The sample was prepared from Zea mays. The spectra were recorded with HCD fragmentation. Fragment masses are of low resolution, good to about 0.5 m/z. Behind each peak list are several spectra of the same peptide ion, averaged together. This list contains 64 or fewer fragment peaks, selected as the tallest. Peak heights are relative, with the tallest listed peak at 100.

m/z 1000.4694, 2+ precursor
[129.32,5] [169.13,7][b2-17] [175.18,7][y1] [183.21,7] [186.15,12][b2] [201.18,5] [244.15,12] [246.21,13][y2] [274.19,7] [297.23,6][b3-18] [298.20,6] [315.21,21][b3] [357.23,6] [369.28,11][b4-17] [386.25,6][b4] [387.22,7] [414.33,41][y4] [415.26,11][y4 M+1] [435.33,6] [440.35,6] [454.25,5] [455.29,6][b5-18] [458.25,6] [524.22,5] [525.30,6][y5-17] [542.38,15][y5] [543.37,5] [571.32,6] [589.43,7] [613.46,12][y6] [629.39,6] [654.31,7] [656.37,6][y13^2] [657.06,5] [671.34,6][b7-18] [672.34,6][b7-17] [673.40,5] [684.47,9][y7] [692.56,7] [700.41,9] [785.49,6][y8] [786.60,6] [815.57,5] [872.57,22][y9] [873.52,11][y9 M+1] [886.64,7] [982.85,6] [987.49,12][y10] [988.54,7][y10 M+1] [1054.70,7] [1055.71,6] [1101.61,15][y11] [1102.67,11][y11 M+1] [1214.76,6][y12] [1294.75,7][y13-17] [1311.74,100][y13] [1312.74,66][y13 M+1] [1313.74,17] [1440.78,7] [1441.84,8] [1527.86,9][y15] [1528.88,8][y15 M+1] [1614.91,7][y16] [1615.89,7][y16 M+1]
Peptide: ANEASSEPLNDSTAAQPAAR [0.99]
Mods: none; Molecular formula: C80H130N26O34; Bond coverage: 16 of 19; Stretches of unproven order: A1-N2, S6-E7, P17-A18